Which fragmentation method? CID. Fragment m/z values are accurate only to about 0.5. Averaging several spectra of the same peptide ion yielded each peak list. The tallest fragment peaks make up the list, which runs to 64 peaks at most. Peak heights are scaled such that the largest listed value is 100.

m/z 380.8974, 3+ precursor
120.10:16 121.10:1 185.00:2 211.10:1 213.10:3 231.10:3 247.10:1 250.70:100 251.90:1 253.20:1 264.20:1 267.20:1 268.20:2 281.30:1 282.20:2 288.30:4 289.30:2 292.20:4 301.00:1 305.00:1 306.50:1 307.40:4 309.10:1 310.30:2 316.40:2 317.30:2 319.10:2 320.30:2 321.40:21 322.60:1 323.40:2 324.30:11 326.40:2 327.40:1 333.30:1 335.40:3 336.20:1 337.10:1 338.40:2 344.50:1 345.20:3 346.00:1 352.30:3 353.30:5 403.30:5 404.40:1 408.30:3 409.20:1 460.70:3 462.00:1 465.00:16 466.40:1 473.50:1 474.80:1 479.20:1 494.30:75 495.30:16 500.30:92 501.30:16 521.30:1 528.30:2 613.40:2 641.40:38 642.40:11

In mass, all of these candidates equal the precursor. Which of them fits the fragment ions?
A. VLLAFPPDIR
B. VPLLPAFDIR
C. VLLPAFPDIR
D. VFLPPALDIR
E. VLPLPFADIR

C (VLLPAFPDIR).

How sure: very strong, 99%
Peak labels: y2 at 288.30 | y3 at 403.30 | y4 at 500.30 | y4++ at 250.70 | y5++ at 324.30 | y7++ at 408.30 | y8++ at 465.00 | b2 at 213.10 | b3 at 326.40 | b5 at 494.30 | b6 at 641.40 | b6++ at 321.40 | imm F at 120.10 | y3 13C at 404.40 | b5 13C at 495.30 | y4 13C at 501.30 | b6 13C at 642.40